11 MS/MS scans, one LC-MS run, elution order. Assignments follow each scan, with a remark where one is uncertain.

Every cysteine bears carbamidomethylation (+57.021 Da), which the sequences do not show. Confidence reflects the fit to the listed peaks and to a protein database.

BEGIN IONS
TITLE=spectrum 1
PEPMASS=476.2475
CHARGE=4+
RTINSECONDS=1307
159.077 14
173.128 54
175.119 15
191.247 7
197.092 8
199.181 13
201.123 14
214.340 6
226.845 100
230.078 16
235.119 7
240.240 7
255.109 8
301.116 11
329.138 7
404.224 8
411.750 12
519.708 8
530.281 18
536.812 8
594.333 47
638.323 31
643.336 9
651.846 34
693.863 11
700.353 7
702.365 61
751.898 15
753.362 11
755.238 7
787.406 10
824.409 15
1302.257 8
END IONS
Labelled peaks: 536.812 y9^2+ | 594.333 y10^2+ | 651.846 y11^2+ | 702.365 y12^2+ | 751.898 y13^2+ | 787.406 y14^2+ | 643.336 y11-NH3^2+ | 693.863 y12-NH3^2+ | 197.092 b2-NH3 | 301.116 int NDA
Ranking:
- VNDAVTN[Deamidated]DRVQTTRPSK - 90%

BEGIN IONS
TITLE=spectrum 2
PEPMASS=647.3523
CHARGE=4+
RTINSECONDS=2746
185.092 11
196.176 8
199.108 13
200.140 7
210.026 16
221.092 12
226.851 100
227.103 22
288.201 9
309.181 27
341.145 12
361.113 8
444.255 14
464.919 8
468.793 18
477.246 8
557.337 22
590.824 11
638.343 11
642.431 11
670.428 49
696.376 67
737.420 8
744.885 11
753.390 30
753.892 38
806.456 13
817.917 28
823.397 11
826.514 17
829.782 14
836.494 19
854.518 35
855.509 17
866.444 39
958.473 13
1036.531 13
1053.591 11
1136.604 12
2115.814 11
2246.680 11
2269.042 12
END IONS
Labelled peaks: 288.201 y2 | 468.793 y7^2+ | 590.824 y9^2+ | 696.376 y11^2+ | 753.390 y12^2+ | 817.917 y13^2+ | 866.444 y14^2+ | 958.473 y16^2+ | 444.255 b4 | 557.337 b5 | 670.428 b6 | 854.518 b8 | 806.456 y6-NH3 | 744.885 y12-NH3^2+ | 836.494 b8-H2O | 642.431 a6 | 826.514 a8 | 185.092 int PS | 199.108 int PE-CO | 227.103 int PE | 341.145 int PEN | 753.892 y12^2+ isotope
Ranking:
- VTSRIIPSPENPNEDILERHIR via the M+1 peak - 90%

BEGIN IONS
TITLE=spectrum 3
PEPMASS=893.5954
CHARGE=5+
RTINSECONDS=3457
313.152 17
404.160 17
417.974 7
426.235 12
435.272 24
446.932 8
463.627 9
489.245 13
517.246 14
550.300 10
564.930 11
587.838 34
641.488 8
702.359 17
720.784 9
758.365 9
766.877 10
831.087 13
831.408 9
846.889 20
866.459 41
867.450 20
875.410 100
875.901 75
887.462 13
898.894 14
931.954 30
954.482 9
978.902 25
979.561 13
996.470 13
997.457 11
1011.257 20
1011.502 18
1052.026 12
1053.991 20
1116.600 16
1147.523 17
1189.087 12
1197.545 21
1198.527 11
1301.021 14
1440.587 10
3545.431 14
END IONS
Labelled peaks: 435.272 y3 | 550.300 y4 | 866.459 y7 | 1116.600 y9 | 702.359 y12^2+ | 766.877 y13^2+ | 846.889 y14^2+ | 564.930 y14^3+ | 875.410 y15^2+ | 931.954 y16^2+ | 996.470 y17^2+ | 1053.991 y18^2+ | 1197.545 y21^2+ | 404.160 b4 | 517.246 b5 | 898.894 b16^2+ | 978.902 b17^2+ | 1301.021 b23^2+ | 758.365 y13-NH3^2+
Ranking:
- SGVCIPNQHKCDGEVDCITGEDEIGCEGTEHLGMKDFLR via the M+1 peak - 90%

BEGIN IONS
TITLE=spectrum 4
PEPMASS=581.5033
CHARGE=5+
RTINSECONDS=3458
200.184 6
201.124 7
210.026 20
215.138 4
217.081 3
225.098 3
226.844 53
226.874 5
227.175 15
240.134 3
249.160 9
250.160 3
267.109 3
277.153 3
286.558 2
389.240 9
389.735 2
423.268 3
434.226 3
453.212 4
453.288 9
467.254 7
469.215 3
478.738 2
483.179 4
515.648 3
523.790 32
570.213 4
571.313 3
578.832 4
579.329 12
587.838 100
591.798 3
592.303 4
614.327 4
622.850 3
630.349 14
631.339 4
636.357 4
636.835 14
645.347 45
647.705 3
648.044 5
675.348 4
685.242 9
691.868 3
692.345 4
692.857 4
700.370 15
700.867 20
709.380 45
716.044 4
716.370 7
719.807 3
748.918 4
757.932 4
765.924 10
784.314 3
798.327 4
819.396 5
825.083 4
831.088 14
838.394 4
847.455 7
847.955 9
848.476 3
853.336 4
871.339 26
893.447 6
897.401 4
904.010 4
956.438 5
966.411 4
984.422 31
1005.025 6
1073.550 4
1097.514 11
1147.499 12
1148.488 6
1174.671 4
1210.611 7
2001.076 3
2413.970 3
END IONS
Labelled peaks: 453.288 y7^2+ | 1174.671 y10 | 587.838 y10^2+ | 645.347 y11^2+ | 709.380 y12^2+ | 765.924 y13^2+ | 847.455 y14^2+ | 904.010 y15^2+ | 1005.025 y17^2+ | 1073.550 y18^2+ | 716.044 y18^3+ | 831.088 y21^3+ | 227.175 b2 | 1097.514 b10 | 1210.611 b11 | 578.832 y10-H2O^2+ | 579.329 y10-NH3^2+ | 636.357 y11-H2O^2+ | 636.835 y11-NH3^2+ | 700.370 y12-H2O^2+ | 700.867 y12-NH3^2+ | 201.124 int IS | 217.081 int DT | 225.098 int HS | 249.160 int IY-CO | 267.109 int EH | 277.153 int IY | 453.212 int HSDI | 847.955 y14^2+ isotope
Ranking:
- LISVDTEHSDIYLQN[Deamidated]GPDRIGRLYK - 99%

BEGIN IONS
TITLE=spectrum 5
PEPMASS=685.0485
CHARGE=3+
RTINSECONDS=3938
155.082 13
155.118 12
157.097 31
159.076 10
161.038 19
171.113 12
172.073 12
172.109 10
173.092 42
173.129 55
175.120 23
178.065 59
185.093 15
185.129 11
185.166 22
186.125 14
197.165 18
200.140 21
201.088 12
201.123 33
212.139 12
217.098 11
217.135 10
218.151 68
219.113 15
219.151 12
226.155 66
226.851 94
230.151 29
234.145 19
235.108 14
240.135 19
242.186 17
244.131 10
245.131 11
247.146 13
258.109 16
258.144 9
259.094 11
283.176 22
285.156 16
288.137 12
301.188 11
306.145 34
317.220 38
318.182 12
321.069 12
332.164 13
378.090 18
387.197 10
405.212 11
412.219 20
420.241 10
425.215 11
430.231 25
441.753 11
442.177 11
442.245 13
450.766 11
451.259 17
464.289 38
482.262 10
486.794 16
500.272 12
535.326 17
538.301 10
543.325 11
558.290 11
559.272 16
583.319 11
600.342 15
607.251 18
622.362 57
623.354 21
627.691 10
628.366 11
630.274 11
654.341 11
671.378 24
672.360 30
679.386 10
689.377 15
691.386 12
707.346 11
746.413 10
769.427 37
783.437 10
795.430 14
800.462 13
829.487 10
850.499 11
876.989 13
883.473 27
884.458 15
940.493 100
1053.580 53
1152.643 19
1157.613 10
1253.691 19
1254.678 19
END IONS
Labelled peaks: 218.151 y2 | 317.220 y3 | 464.289 y4 | 535.326 y5 | 622.362 y6 | 769.427 y7 | 883.473 y8 | 442.245 y8^2+ | 940.493 y9 | 1053.580 y10 | 1152.643 y11 | 1253.691 y12 | 691.386 y13^2+ | 876.989 y16^2+ | 627.691 y17^3+ | 173.092 b2 | 301.188 b3 | 430.231 b4 | 559.272 b5 | 672.360 b6 | 800.462 b7 | 451.259 b8^2+ | 795.430 b15^2+ | 200.140 y2-H2O | 201.123 y2-NH3 | 155.082 b2-H2O | 283.176 b3-H2O | 412.219 b4-H2O | 654.341 b6-H2O | 783.437 b7-NH3 | 679.386 precursor-NH3^3+ | 159.076 int SA | 171.113 int LG | 172.073 int GN | 212.139 int TK-H2O | 217.098 int FS-H2O | 219.113 int AF | 219.151 int FV-CO | 230.151 int TK | 235.108 int FS | 240.135 int KE-H2O | 242.186 int LK | 247.146 int FV | 258.144 int KE | 259.094 int EQ[Deamidated] | 285.156 int LGN | 288.137 int FSA-H2O | 306.145 int FSA | 318.182 int AFV | 405.212 int SAFV | 500.272 int KEQ[Deamidated]L
Ranking:
- ATKEQ[Deamidated]LKTVLGNFSAFVAK - 95%

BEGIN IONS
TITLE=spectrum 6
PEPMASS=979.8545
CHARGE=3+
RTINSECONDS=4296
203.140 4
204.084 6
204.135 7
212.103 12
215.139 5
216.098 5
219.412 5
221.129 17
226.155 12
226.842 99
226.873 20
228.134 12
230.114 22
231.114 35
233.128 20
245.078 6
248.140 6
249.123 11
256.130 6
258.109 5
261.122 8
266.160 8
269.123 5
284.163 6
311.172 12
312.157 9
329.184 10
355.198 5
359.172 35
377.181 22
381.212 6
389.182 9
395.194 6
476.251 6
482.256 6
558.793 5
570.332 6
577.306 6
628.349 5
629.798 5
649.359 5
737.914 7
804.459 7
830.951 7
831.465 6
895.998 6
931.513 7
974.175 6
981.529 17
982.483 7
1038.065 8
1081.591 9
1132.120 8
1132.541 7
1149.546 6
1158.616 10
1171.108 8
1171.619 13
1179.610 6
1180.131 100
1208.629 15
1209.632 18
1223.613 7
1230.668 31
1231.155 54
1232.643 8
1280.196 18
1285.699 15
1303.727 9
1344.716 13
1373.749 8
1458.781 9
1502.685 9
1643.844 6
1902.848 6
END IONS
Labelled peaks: 1373.749 y12 | 737.914 y13^2+ | 830.951 y14^2+ | 1180.131 y21^2+ | 1230.668 y22^2+ | 1280.196 y23^2+ | 249.123 b2 | 377.181 b3 | 476.251 b4 | 577.306 b5 | 1285.699 y11-NH3 | 1643.844 y14-NH3 | 1171.108 y21-H2O^2+ | 1171.619 y21-NH3^2+ | 231.114 b2-H2O | 359.172 b3-H2O | 221.129 a2 | 311.172 int PNV | 329.184 int TQV
Ranking:
- FTQVTPTSLTAQWTAPNVQLTGYRVR via the M+2 peak - 90%

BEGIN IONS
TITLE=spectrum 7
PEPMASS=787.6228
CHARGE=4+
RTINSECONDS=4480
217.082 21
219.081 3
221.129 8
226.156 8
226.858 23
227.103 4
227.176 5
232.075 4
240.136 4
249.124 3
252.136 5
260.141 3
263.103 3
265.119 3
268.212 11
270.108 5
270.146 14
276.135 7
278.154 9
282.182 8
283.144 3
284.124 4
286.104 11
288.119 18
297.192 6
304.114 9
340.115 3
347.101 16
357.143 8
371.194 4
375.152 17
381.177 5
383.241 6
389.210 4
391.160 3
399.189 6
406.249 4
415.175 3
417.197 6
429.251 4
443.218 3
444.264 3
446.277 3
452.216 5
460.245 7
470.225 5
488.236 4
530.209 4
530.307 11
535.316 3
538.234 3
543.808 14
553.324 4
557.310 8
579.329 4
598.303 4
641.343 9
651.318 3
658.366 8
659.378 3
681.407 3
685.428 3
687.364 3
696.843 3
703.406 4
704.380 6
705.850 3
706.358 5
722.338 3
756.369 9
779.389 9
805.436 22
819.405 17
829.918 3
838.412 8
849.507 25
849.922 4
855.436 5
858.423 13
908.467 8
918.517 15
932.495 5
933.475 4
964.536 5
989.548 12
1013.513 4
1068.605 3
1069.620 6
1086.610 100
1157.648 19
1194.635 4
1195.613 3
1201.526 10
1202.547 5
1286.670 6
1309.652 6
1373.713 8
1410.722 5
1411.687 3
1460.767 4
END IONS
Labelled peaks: 278.154 y2 | 406.249 y3 | 553.324 y4 | 681.407 y5 | 849.507 y7 | 964.536 y8 | 1194.635 y10 | 1309.652 y11 | 705.850 y12^2+ | 779.389 y13^2+ | 829.918 y14^2+ | 858.423 y15^2+ | 227.176 b2 | 641.343 b5 | 756.369 b6 | 855.436 b7 | 1201.526 b10 | 260.141 y2-H2O | 696.843 y12-H2O^2+ | 849.922 y15-NH3^2+ | 838.412 b7-NH3
Ranking:
- LLNNWDVCADMVGTFTDTEDPAKFKMK via the M+1 peak - 99%

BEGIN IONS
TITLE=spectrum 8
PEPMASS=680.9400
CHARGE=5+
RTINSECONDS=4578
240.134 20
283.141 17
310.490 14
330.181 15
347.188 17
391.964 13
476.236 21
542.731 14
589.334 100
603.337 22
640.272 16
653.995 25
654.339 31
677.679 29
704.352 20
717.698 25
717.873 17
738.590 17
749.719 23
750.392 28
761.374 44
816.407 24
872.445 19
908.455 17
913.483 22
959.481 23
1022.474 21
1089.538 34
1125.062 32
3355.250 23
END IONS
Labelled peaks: 347.188 y3 | 476.236 y4 | 704.352 y6 | 761.374 y7 | 1022.474 y9 | 872.445 b14^2+ | 653.995 b16^3+ | 677.679 b17^3+ | 1089.538 b18^2+
Ranking:
- LVDKFQEDIKNLYHSEAFSINFGDIEEAK via the M+1 peak - 85%
- anything else - 15%

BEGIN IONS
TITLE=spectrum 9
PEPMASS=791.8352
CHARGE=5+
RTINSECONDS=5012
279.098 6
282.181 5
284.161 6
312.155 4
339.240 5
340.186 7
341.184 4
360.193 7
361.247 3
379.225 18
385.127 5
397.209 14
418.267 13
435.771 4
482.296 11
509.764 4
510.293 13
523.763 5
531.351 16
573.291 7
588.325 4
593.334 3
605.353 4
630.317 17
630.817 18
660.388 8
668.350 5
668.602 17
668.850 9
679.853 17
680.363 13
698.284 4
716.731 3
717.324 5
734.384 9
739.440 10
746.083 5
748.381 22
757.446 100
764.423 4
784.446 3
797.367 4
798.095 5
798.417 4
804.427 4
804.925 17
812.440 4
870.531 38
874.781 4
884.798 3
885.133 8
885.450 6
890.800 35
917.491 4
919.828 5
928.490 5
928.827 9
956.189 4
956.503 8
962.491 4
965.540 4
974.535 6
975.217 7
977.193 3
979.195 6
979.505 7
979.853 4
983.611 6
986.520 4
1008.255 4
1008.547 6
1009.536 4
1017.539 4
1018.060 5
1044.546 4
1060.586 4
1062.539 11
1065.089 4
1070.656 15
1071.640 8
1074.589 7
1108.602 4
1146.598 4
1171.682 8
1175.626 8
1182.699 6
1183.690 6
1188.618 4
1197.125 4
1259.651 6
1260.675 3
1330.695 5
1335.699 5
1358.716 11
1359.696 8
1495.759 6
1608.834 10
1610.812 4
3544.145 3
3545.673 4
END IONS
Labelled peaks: 361.247 y3 | 418.267 y4 | 531.351 y5 | 660.388 y6 | 757.446 y7 | 379.225 y7^2+ | 870.531 y8 | 435.771 y8^2+ | 983.611 y9 | 1070.656 y10 | 1171.682 y11 | 588.325 b5 | 523.763 b9^2+ | 573.291 b10^2+ | 1259.651 b11 | 630.317 b11^2+ | 1358.716 b12 | 679.853 b12^2+ | 1495.759 b13 | 748.381 b13^2+ | 1608.834 b14 | 804.925 b14^2+ | 917.491 b16^2+ | 1017.539 b18^2+ | 764.423 b21^3+ | 798.095 b22^3+ | 1335.699 b24^2+ | 890.800 b24^3+ | 928.490 b25^3+ | 739.440 y7-H2O | 965.540 b17-NH3^2+ | 1008.547 b18-H2O^2+ | 1065.089 b19-H2O^2+ | 1108.602 b20-H2O^2+ | 1330.695 a12 | 279.098 int YD | 339.240 int LPK | 340.186 int LPE | 397.209 int PELG | 510.293 int PELGI | 630.817 b11^2+ isotope | 928.827 b25^3+ isotope
Ranking:
- FLGNRHSSFVNVHLPKLSISGTYDLTSILPELGITK via the M+1 peak - 99%

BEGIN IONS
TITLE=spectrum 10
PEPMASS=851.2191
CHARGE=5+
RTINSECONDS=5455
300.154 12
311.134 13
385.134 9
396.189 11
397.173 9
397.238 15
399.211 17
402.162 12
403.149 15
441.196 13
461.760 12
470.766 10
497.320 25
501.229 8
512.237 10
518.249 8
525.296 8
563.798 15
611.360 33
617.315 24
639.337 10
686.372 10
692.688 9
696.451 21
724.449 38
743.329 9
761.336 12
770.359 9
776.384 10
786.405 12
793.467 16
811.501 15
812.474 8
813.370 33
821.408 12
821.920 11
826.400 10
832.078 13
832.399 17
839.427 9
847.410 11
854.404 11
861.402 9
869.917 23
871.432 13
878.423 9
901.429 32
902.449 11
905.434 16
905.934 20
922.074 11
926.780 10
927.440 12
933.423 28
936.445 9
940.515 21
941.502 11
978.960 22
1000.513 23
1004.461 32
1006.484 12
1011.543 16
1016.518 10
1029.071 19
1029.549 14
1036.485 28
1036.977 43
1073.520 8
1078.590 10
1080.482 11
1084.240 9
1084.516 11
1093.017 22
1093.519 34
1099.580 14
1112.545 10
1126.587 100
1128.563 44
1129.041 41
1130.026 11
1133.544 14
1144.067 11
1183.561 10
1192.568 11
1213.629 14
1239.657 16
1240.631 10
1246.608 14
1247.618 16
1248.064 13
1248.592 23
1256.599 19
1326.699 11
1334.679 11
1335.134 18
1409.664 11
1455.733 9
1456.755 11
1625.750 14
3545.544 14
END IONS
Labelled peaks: 399.211 y3 | 617.315 y5 | 933.423 y8 | 1004.461 y9 | 1246.608 y11 | 1409.664 y12 | 1625.750 y14 | 813.370 y14^2+ | 869.917 y15^2+ | 905.434 y16^2+ | 978.960 y17^2+ | 1036.485 y18^2+ | 1093.017 y19^2+ | 1192.568 y21^2+ | 1256.599 y22^2+ | 497.320 b4 | 611.360 b6 | 724.449 b7 | 940.515 b9 | 470.766 b9^2+ | 1011.543 b10 | 1126.587 b11 | 563.798 b11^2+ | 1239.657 b12 | 1326.699 b13 | 1455.733 b14 | 300.154 y5-H2O^2+ | 761.336 y13-NH3^2+ | 861.402 y15-NH3^2+ | 1084.516 y19-NH3^2+ | 1183.561 y21-H2O^2+ | 1248.064 y22-NH3^2+ | 793.467 b8-H2O | 397.238 b8-H2O^2+ | 461.760 b9-H2O^2+ | 696.451 a7 | 847.410 precursor-H2O^5+ | 402.162 int SEQG | 403.149 int SEAD | 905.934 y16^2+ isotope | 1093.519 y19^2+ isotope | 1247.618 y11 isotope
Ranking:
- RQLVGGISEADISEQGVQQALDFALSEYNKASNDAFHSR via the M+1 peak - 70%
- RQLVGGISEADISEQ[Deamidated]GVQQALDFALSEYNKASNDAFHSR - 25%

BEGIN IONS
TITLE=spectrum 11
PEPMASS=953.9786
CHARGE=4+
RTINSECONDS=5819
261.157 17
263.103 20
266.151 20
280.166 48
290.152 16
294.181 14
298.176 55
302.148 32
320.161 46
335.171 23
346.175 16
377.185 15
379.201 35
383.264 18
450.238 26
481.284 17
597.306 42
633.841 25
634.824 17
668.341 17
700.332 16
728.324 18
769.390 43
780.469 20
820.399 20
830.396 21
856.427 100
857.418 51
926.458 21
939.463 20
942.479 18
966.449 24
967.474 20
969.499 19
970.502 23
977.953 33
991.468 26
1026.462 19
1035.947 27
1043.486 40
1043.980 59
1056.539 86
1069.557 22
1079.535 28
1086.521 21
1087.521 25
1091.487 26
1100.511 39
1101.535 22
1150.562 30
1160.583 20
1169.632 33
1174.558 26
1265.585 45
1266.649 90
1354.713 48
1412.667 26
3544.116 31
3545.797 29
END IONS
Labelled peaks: 379.201 y3 | 450.238 y4 | 597.306 y5 | 668.341 y6 | 769.390 y7 | 856.427 y8 | 969.499 y9 | 1056.539 y10 | 1169.632 y11 | 633.841 y12^2+ | 320.161 b3 | 966.449 b8 | 1079.535 b9 | 1150.562 b10 | 1265.585 b11 | 1412.667 b12 | 1043.486 b18^2+ | 820.399 b21^3+ | 290.152 y5-H2O^2+ | 302.148 b3-H2O | 977.953 b17-NH3^2+ | 1091.487 b19-NH3^2+ | 261.157 int IF | 263.103 int DF | 280.166 int LSP-H2O | 298.176 int LSP | 970.502 y9 isotope | 1043.980 b18^2+ isotope
Ranking:
- FATAFYQHLADFKNDSDNIFLSPLSISTAFAMTK via the M+1 peak - 70%
- FATAFYQHLADFKN[Deamidated]DSDNIFLSPLSISTAFAMTK - 10%
- FATAFYQHLADFKNDSDN[Deamidated]IFLSPLSISTAFAMTK - 10%

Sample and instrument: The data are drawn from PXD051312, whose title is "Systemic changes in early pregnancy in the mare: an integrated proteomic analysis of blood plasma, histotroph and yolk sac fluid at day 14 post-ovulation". The sample was taken from Equus caballus. Sample details: health: non-pregnant; time: day 14 post-ovulation. The digestion used trypsin. Ion dissociation was performed by HCD.